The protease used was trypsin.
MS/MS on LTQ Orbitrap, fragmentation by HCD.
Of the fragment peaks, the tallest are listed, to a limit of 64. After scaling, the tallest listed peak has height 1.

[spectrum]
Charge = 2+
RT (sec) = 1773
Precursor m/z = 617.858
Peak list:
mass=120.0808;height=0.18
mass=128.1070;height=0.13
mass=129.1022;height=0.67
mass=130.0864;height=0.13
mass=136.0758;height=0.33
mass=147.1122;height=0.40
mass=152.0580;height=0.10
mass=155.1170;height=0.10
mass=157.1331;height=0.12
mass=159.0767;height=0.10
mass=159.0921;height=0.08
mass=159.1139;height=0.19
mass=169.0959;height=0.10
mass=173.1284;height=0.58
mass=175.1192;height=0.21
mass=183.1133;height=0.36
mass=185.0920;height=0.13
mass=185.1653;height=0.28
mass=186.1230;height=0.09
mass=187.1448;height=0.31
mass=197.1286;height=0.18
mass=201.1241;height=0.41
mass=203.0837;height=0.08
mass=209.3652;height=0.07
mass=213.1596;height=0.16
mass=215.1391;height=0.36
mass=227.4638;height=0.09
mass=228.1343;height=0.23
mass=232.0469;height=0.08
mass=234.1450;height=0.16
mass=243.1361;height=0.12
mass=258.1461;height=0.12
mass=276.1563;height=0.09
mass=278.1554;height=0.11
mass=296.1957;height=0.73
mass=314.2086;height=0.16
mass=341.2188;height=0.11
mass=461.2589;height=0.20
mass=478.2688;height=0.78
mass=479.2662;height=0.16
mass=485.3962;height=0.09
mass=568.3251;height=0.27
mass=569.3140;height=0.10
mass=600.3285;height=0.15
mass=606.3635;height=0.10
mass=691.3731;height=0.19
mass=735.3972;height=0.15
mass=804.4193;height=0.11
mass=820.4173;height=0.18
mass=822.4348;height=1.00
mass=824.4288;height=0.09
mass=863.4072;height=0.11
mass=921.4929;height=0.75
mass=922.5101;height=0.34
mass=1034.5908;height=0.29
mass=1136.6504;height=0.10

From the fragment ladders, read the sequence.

The 2+ precursor ion, m/z 617.858, has neutral mass 1233.701 Da.

Here is the y series, read from the C-terminus and starting from water plus a proton (19.018):
y1 147.1122: +128.0944 = K
y2 234.1450: +87.0328 = S
y4 478.2688: +244.1238 = maybe F + P, or L/I + M; order not shown
y5 606.3635: +128.0947 = K
y6 735.3972: +129.0337 = E
y7 822.4348: +87.0376 = S
y8 921.4929: +99.0581 = V
y9 1034.5908: +113.0979 = L/I
What is left from the last y ion to MH+: 200.12 = maybe L/I + S, or T + V; order not shown

b series, read from the N-terminus, starting from a proton (1.007):
b2 201.1241: +200.1168 = maybe L/I + S, or T + V; order not shown
b3 314.2086: +113.0845 = L/I

These steps get as far as [gap 200.1168]LVSEK[gap 244.1238]SK, leaving the gaps open. Each L may be isoleucine.

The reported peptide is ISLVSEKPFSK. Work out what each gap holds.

The gap of 200.1168 is IS, calculated 200.116.
The gap of 244.1238 is PF, calculated 244.121.
Whole peptide: calculated 1233.697 Da, measured 1233.701.

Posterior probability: 0.99
Fragment ions: 147.1122: y(1)+, 234.1450: y(2)+, 478.2688: y(4)+, 606.3635: y(5)+, 735.3972: y(6)+, 822.4348: y(7)+, 921.4929: y(8)+, 461.2589: y(8)++, 1034.5908: y(9)+, 201.1241: b(2)+, 314.2086: b(3)+, 129.1022: y(1)-H2O+, 130.0864: y(1)-NH3+, 804.4193: y(7)-H2O+, 183.1133: b(2)-H2O+, 296.1957: b(3)-H2O+, 173.1284: a(2)+, 185.1653: int LV-CO, 213.1596: int LV, 258.1461: int EK, 120.0808: Imm-F